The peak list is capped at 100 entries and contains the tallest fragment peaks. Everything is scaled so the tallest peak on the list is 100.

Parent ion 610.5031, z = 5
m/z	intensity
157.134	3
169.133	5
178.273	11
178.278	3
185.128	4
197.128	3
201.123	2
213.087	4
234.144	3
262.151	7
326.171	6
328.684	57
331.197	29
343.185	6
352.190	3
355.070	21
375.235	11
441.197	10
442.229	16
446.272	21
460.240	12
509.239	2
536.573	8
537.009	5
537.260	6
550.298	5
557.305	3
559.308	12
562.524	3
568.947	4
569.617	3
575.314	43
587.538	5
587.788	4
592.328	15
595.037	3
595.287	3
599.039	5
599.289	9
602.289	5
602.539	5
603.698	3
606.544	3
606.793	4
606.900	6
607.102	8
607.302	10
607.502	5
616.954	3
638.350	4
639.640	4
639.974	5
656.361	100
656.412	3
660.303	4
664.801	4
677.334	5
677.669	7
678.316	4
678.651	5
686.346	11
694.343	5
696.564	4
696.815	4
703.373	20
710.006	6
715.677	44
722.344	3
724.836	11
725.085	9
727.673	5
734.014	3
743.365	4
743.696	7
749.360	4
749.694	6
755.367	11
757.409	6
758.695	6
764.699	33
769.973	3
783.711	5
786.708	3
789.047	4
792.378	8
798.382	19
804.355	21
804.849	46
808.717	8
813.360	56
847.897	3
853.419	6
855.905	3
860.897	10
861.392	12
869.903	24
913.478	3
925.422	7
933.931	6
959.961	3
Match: LAEHVTYVHM(ox)HNKQPDLDFTPVEPSK - near certain, 99%
Mods: oxidation on M10; Calculated monoisotopic mass: 3047.4811 Da; Explained intensity: 43%; Cleavages seen: 15 of 25; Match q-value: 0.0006; Protein: DNA replication licensing factor MCM7 (MCM7, P38132); Position in protein: 612-637
Matched peaks:
a2+ 157.134
b2+ 185.128
y2+ 234.144
internal PDL 326.171
y6++ 328.684
y3+ 331.197
internal PDLD 441.197
y4-H2O+ 442.229
y4+ 460.240
b5+ 550.298
y5+ 559.308
b14+++ 568.947
b10++ 599.289
p-H2O^5 606.900
p-NH3^5 607.102
p-NH3^5 13C 607.302
p-NH3^5 13C2 607.502
y6-H2O+ 638.350
b16+++ 639.640
b16+++ 13C 639.974
y6+ 656.361
b17+++ 677.334
b17+++ 13C 677.669
b18+++ 715.677
b12++ 724.836
y7+ 757.409
b19+++ 764.699
b20+++ 798.382
b8+ 913.478

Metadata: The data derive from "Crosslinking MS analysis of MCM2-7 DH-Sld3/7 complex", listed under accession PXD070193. The material is from Saccharomyces cerevisiae. BS3-crosslinked complex, glycerol gradient purified, acetone precipitated, reduced, alkylated, LysC/trypsin digested, C18 StageTip desalted, Superdex 30 SEC fractionated; nanoLC-MS/MS on Orbitrap Fusion Lumos. Conditions of this sample: run type: fraction series; material: purified MCM2-7 double hexamer-Sld3/Sld7 protein complex; treatment: BS3 crosslinking; dose: 5 mM BS3; extract: tryptic peptides, size exclusion enriched crosslinked peptides; fraction: SEC fraction 8. The sample was digested using trypsin. The mass spectrometer used for acquisition was Orbitrap Fusion Lumos.